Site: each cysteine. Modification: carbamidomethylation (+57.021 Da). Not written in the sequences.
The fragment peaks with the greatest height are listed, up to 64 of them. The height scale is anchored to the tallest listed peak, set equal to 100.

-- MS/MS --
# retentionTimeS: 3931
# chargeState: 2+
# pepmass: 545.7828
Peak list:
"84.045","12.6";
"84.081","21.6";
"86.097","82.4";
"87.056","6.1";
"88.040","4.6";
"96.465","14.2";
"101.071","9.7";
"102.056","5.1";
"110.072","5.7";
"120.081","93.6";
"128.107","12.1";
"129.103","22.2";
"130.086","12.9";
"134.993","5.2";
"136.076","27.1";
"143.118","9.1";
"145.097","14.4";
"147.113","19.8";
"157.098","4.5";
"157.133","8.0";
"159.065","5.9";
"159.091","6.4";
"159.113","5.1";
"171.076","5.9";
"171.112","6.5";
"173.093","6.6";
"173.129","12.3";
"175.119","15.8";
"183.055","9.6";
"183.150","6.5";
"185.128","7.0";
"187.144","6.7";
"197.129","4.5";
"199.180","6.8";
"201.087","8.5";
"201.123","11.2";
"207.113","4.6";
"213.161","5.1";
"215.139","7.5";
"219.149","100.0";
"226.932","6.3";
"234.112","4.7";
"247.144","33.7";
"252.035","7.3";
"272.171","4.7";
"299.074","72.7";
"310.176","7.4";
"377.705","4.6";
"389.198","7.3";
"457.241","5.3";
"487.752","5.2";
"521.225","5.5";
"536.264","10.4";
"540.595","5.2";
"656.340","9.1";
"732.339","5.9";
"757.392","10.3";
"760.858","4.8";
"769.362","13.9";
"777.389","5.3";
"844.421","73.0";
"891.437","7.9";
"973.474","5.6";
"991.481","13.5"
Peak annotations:
- imm Q-NH3, 84.045
- imm K-NH3, 84.081
- imm Q, 101.071
- imm F, 120.081
- y1-H2O, 129.103
- y1-NH3, 130.086
- imm Y, 136.076
- internal TA-CO, 145.097
- y1, 147.113
- internal TA, 173.093
- a2, 219.149
- b2, 247.144
- y2, 310.176
- y3, 457.241
- y5, 656.340
- y6, 757.392
- y7, 844.421
- y8-H2O, 973.474
- y8, 991.481
Match: VFSTAQFYK
Match confidence: 99%
Modifications: none
Mass error: +1.4 ppm
Intensity explained: 52%
Cleavages seen: 7 of 8
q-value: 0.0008
Organism: Pristionchus pacificus
Order taken from the database: A5-Q6

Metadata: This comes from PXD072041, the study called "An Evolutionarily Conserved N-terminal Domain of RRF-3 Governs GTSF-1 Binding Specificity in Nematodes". Species in the dataset: Caenorhabditis briggsae and Pristionchus pacificus. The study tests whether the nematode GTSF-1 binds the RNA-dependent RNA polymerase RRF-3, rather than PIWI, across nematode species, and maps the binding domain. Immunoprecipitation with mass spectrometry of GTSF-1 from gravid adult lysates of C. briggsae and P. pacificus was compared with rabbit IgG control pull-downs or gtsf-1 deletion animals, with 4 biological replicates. Conditions of this sample: material: whole animals (gravid adults); genotype: wild type; treatment: IgG control (rabbit IgG); time: adult; extract: immunoprecipitation. Digestion enzyme: trypsin. Precursors were fragmented using HCD; instrument: Q Exactive Plus.